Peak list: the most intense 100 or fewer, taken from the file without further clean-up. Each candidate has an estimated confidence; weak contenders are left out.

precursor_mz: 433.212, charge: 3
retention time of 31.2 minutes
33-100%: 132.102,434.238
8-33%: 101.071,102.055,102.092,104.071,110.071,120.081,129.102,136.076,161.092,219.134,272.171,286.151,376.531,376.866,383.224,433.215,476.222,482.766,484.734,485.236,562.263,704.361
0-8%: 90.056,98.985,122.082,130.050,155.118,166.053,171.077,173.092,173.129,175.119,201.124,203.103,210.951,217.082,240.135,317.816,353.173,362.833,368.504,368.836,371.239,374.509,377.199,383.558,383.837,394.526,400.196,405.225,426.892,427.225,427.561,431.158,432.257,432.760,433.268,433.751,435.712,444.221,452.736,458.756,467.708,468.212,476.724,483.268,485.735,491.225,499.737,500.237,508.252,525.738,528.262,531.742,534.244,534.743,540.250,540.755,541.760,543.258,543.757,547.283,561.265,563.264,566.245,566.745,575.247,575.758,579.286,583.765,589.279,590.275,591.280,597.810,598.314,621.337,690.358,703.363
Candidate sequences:
  REFEKM[Oxidation]NQSL [0.99]
Intensity explained: 26%
Cleavages seen: 6 of 9
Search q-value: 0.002
From protein: DNA mismatch repair protein Msh6 (MSH6, P52701)
Position in protein: 1321-1330
Neutral mass: 1296.614 Da
Fragment ions: {"132.102": "y1", "562.263": "b4", "433.215": "precursor^3", "219.134": "y2", "286.151": "b2", "120.081": "F immonium", "102.055": "E immonium", "476.222": "b7^2", "101.071": "Q immonium", "690.358": "b5", "563.264": "b4 M+1", "467.708": "b7-17^2", "405.225": "a3", "531.742": "b8-17^2", "201.124": "y2-18", "476.724": "b7^2 M+1", "583.765": "b9^2", "468.212": "b7-17^2 M+1", "540.755": "b8^2 M+1", "540.250": "b8^2"}

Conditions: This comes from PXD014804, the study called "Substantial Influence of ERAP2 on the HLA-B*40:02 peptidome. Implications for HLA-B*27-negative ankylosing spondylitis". Taxonomy: Homo sapiens. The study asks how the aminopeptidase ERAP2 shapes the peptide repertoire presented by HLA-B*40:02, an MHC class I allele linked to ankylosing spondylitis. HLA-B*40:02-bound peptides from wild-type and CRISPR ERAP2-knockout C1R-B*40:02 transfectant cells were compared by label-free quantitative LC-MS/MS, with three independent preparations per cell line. Experimental condition: strain: HMy2.C1R transfected with HLA-B*40:02; material: B lymphoblastoid cells; extract: HLA class I-bound peptides (W6/32 immunoaffinity, acid elution). Enzyme field: none; sample not digested. Spectra from Q Exactive, fragmentation method HCD.